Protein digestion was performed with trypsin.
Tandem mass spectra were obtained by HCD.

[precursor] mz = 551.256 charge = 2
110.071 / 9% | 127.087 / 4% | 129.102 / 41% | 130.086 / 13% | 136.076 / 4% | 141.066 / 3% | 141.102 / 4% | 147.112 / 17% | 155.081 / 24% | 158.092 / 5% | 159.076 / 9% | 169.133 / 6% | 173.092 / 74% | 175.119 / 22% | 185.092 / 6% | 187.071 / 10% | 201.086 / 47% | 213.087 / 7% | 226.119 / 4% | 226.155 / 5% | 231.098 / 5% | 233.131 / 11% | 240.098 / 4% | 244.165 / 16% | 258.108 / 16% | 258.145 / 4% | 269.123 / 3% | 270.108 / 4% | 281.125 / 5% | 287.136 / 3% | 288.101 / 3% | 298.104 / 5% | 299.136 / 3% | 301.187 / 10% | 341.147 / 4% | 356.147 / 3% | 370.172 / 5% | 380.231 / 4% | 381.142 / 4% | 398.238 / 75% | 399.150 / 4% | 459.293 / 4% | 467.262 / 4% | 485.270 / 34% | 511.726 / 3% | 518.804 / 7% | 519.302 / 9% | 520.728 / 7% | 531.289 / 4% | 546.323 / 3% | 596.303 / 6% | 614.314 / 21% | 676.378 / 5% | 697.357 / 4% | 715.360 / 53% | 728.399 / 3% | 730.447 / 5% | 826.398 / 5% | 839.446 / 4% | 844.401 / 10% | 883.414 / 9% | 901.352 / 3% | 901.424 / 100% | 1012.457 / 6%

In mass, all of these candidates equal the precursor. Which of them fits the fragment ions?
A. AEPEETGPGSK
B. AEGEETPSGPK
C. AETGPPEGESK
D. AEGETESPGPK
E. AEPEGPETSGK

D.

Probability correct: 99%
Fragment matches:
147.112 → y1+
244.165 → y2+
301.187 → y3+
398.238 → y4+
485.270 → y5+
614.314 → y6+
715.360 → y7+
844.401 → y8+
901.424 → y9+
201.086 → b2+
258.108 → b3+
129.102 → y1-H2O+
130.086 → y1-NH3+
226.155 → y2-H2O+
380.231 → y4-H2O+
467.262 → y5-H2O+
596.303 → y6-H2O+
826.398 → y8-H2O+
883.414 → y9-H2O+
1012.457 → y10-H2O+
240.098 → b3-H2O+
173.092 → a2+
127.087 → internal PG-CO
155.081 → internal PG
159.076 → internal EG-CO
185.092 → internal SP
187.071 → internal EG
213.087 → internal ET-H2O
231.098 → internal ET